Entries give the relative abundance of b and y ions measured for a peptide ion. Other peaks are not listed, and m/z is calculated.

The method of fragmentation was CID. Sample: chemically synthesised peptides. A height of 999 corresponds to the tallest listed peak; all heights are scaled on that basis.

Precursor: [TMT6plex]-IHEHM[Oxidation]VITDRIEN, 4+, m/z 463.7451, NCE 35
133.061(11) y1
298.488(21) b5^3
331.511(140) b6^3
369.206(365) b7^3
373.711(75) b4^2
375.187(21) y3
402.888(172) b8^3
415.208(54) y10^3
430.727(150) y7^2
441.231(64) b9^3
447.229(97) b5^2
493.264(54) b10^3
496.763(644) b6^2
531.289(204) y4
553.305(118) b7^2
553.779(86) y9^2
573.973(999) b12^3
603.829(11) b8^2
646.315(75) y5
747.363(408) y6

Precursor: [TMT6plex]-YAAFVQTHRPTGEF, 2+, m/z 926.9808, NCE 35
393.234(226) b1
464.271(226) b2
535.308(245) b3
536.762(57) y9^2
550.251(94) y5
574.309(38) b8^2
652.359(245) b9^2
682.376(339) b4
700.885(38) b10^2
706.352(170) y6
730.868(57) y13^2
751.409(75) b11^2
779.920(283) b12^2
781.445(358) b5
843.411(283) y7
844.441(999) b13^2
909.503(792) b6
944.458(151) y8
1010.551(113) b7
1072.517(283) y9
1147.610(94) b8
1171.585(283) y10
1303.711(170) b9
1318.654(226) y11
1389.691(207) y12
1460.728(264) y13

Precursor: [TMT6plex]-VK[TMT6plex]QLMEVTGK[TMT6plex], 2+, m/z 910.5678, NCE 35
329.239(60) b1
376.276(130) y1
433.297(260) y2
529.843(40) b5^2
534.345(310) y3
567.823(999) y8^2
594.365(90) b6^2
633.413(280) y4
643.899(80) b7^2
686.497(230) b2
694.423(60) b8^2
722.934(100) b9^2
746.452(380) y9^2
762.456(190) y5
814.555(250) b3
893.496(230) y6
927.639(170) b4
1006.580(200) y7
1058.680(180) b5
1134.639(180) y8
1187.722(390) b6
1286.791(320) b7
1387.838(240) b8
1444.860(90) b9
1491.897(170) y9

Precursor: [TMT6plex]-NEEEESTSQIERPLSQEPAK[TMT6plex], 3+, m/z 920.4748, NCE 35
344.213(40) b1
376.276(140) y1
444.753(30) y6^2
447.313(20) y2
473.256(100) b2
544.366(340) y3
549.821(30) y8^2
602.298(80) b3
627.872(240) y9^2
673.408(60) y4
692.393(20) y10^2
731.341(100) b4
748.935(50) y11^2
801.467(40) y5
812.965(50) y12^2
831.394(190) b12^2
856.481(120) y13^2
860.383(120) b5
879.921(60) b13^2
888.499(999) y6
907.004(60) y14^2
936.463(30) b14^2
947.416(70) b6
950.521(170) y15^2
979.979(30) b15^2
1001.583(20) y7
1015.042(90) y16^2
1044.008(60) b16^2
1048.463(40) b7
1079.563(90) y17^2
1098.636(210) y8
1108.529(350) b17^2
1135.495(70) b8
1144.084(100) y18^2
1157.056(10) b18^2
1192.574(130) b19^2
1208.606(70) y19^2
1254.737(30) y9
1263.554(40) b9
1376.638(40) b10
1505.680(50) b11
1661.782(10) b12

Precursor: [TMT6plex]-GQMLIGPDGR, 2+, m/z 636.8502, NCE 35
232.140(589) y2
287.192(70) b1
415.250(100) b2
444.220(20) y4
501.242(170) y5
546.291(380) b3
614.326(170) y6
659.375(410) b4
727.410(270) y7
772.459(539) b5
829.480(180) b6
858.450(80) y8
986.509(60) y9
1041.560(999) b8
1098.582(60) b9

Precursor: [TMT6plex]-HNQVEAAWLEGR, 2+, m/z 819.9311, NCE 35
232.140(90) y2
361.183(50) y3
366.195(30) y6^2
367.229(300) b1
454.743(390) b6^2
474.267(130) y4
481.272(280) b2
490.262(240) b7^2
579.799(20) y10^2
583.301(100) b8^2
609.331(470) b3
639.843(150) b9^2
660.346(220) y5
704.365(100) b10^2
708.399(410) b4
731.383(250) y6
732.875(90) b11^2
802.421(999) y7
837.442(589) b5
908.479(360) b6
931.463(500) y8
979.516(709) b7
1030.532(430) y9
1158.590(300) y10
1165.595(310) b8
1272.633(979) y11
1278.679(190) b9
1407.722(410) b10
1464.743(180) b11

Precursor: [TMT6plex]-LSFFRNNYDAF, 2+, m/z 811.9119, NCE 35
343.254(30) b1
430.286(20) b2
440.766(10) b5^2
497.787(10) b6^2
554.809(20) b7^2
577.355(20) b3
636.340(30) b8^2
693.854(999) b9^2
724.423(70) b4
729.372(160) b10^2
743.299(20) y6
899.401(10) y7
1046.469(20) y8
1193.537(20) y9
1280.569(60) y10

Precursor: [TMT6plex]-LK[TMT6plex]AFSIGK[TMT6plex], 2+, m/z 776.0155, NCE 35
317.210(33) y4^2
343.254(152) b1
376.276(500) y1
433.297(760) y2
459.812(43) b4^2
503.328(119) b5^2
546.381(348) y3
559.871(54) b6^2
588.381(87) b7^2
604.892(640) y7^2
633.413(608) y4
700.512(999) b2
771.549(22) b3
780.482(239) y5
851.519(793) y6
918.618(467) b4
1005.650(434) b5
1118.734(521) b6
1175.755(315) b7
1208.777(413) y7

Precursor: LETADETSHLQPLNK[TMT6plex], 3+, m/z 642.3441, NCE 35
243.134(143) b2
344.182(71) b3
350.731(928) y4^2
376.276(785) y1
415.219(71) b4
471.303(143) y6^2
490.319(500) y2
492.717(214) b9^2
530.246(357) b5
539.832(214) y7^2
549.259(214) b10^2
583.348(357) y8^2
603.403(357) y3
613.288(999) b11^2
633.872(928) y9^2
659.288(143) b6
661.815(285) b12^2
698.393(285) y10^2
700.456(999) y4
718.357(214) b13^2
755.907(642) y11^2
760.336(143) b7
775.378(428) b14^2
791.425(428) y12^2
828.514(71) y5
841.949(714) y13^2
847.368(143) b8
906.470(71) y14^2
1225.570(285) b11

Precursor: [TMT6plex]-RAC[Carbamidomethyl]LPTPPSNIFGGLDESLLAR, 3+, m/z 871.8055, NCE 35
309.173(10) b3^2
359.240(10) y3
365.715(20) b4^2
414.242(20) b5^2
464.765(70) b6^2
472.324(10) y4
513.292(30) b7^2
559.356(70) y5
561.818(10) b8^2
589.314(20) y11^2
605.334(50) b9^2
617.339(20) b3
645.856(10) y12^2
662.356(559) b10^2
688.399(200) y6
702.878(50) y13^2
718.898(420) b11^2
730.423(100) b4
746.394(20) y14^2
792.432(370) b12^2
794.920(40) y15^2
803.426(150) y7
820.943(160) b13^2
827.476(80) b5
843.446(999) y16^2
849.453(320) b14^2
893.970(10) y17^2
905.995(40) b15^2
916.510(60) y8
928.524(340) b6
942.497(30) y18^2
963.509(140) b16^2
973.531(120) y9
999.039(20) y19^2
1025.576(10) b7
1028.030(80) b17^2
1030.553(390) y10
1071.546(40) b18^2
1114.573(10) y21^2
1128.088(40) b19^2
1177.621(420) y11
1184.630(50) b20^2
1220.149(120) b21^2
1290.705(40) y12
1323.704(40) b10
1404.748(20) y13
1436.788(40) b11
1491.780(20) y14
1588.833(50) y15
1685.886(30) y16

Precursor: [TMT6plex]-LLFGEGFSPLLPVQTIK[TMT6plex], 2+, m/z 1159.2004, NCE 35
343.254(40) b1
376.276(100) y1
456.338(120) b2
489.360(60) y2
590.407(100) y3
603.407(120) b3
660.428(80) b4
718.466(100) y4
789.471(240) b5
817.534(20) y5
846.492(140) b6
914.587(999) y6
993.561(320) b7
1027.671(160) y7
1080.593(529) b8
1140.755(30) y8
1237.808(480) y9
1290.729(240) b10
1324.840(280) y10
1403.814(639) b11
1471.909(60) y11
1528.930(220) y12
1599.935(60) b13
1657.973(40) y13
1714.994(130) y14
1727.993(40) b14
1829.041(30) b15
1862.062(80) y15
1942.125(50) b16
1975.147(50) y16

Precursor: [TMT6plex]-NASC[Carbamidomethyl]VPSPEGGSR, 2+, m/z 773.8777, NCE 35
319.172(10) y3
344.213(230) b1
345.164(30) y7^2
376.194(450) y4
415.250(200) b2
502.282(180) b3
505.237(20) y5
566.756(10) y11^2
602.289(180) y6
662.313(669) b4
689.321(70) y7
761.381(839) b5
786.374(999) y8
858.434(30) b6
885.442(180) y9
945.466(300) b7
1042.519(10) b8
1045.473(190) y10
1132.505(320) y11
1171.562(320) b9
1203.542(250) y12
1228.583(20) b10
1285.604(10) b11
1372.636(60) b12